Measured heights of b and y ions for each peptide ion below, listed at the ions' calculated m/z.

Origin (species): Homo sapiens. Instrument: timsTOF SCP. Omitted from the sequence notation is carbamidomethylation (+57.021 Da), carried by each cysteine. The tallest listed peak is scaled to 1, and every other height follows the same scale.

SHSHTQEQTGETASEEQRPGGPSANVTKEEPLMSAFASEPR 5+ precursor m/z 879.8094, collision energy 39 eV
339.651   0.671 = b6++
353.680   0.255 = y6++
401.214   0.792 = y3+
468.202   0.570 = b8++
488.246   0.685 = y4+
518.726   1.000 = b9++
547.237   0.510 = b10++
550.237   0.785 = b5+
559.283   0.645 = y5+
611.758   0.839 = b11++
662.282   0.778 = b12++
678.295   0.060 = b6+
706.352   0.597 = y6+
807.338   0.792 = b7+
846.917   0.591 = y15++
864.421   0.591 = y8+
870.359   0.718 = b16++
896.451   0.201 = y16++
1032.507   0.369 = y19++

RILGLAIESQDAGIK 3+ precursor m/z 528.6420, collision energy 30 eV
277.195   0.790 = b5++
317.218   0.392 = y3+
388.255   0.531 = y4+
433.777   0.951 = b8++
440.298   0.720 = b4+
503.282   0.804 = y5+
553.382   1.000 = b5+
624.419   0.665 = b6+
718.373   0.636 = y7+
737.503   0.986 = b7+
847.416   0.196 = y8+
866.546   0.448 = b8+
960.500   0.322 = y9+
1031.537   0.350 = y10+

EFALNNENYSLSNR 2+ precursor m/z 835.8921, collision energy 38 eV
277.118   0.653 = b2+
289.162   0.583 = y2+
348.155   1.000 = b3+
376.194   0.453 = y3+
461.239   0.409 = b4+
489.278   0.831 = y4+
575.282   0.264 = b5+
576.310   0.543 = y5+
689.325   0.280 = b6+
739.373   0.571 = y6+
818.368   0.437 = b7+
853.416   0.457 = y7+
932.411   0.260 = b8+
982.459   0.291 = y8+
1095.474   0.256 = b9+
1096.502   0.358 = y9+
1210.545   0.193 = y10+
1323.629   0.339 = y11+
1394.666   0.201 = y12+